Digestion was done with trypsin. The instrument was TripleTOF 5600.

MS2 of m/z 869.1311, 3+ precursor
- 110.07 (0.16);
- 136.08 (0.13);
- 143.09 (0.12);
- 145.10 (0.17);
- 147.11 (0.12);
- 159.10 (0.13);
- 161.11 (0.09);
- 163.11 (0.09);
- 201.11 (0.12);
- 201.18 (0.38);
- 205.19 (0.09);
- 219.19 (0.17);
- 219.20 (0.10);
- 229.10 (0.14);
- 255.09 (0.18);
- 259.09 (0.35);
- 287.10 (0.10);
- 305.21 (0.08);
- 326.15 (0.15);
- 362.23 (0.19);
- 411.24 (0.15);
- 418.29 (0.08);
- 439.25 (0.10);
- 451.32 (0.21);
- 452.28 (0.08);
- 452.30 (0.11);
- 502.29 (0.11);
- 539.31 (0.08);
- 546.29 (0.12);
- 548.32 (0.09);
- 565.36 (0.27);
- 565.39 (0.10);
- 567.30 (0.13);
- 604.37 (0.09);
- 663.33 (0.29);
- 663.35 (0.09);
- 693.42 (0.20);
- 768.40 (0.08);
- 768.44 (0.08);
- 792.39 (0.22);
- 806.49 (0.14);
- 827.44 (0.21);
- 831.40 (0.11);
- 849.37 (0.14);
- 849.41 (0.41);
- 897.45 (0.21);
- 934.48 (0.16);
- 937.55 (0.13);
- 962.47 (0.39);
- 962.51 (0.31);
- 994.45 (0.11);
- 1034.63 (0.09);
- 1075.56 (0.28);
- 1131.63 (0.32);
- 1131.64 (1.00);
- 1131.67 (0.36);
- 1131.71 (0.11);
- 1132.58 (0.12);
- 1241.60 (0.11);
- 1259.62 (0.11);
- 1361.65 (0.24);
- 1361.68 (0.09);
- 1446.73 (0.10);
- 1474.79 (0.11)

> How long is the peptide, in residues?
20 residues long.

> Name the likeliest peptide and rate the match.
1. [+304.2054]-GWDEGILGGDGIPPMLQGGK[+304.2054]	99%

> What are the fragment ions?
1131.64 = y8 | 849.41 = b5 | 962.47 = b6 | 1075.56 = b7 | 565.36 = y3 | 792.39 = b4 | 451.32 = y1 | 693.42 = y4 | 362.23 = b1 | 326.15 = internal-PPM | 806.49 = y5 | 937.55 = y6 | 1132.58 = b8 | 831.40 = b5-18 | 1361.68 = b11 | 548.32 = b2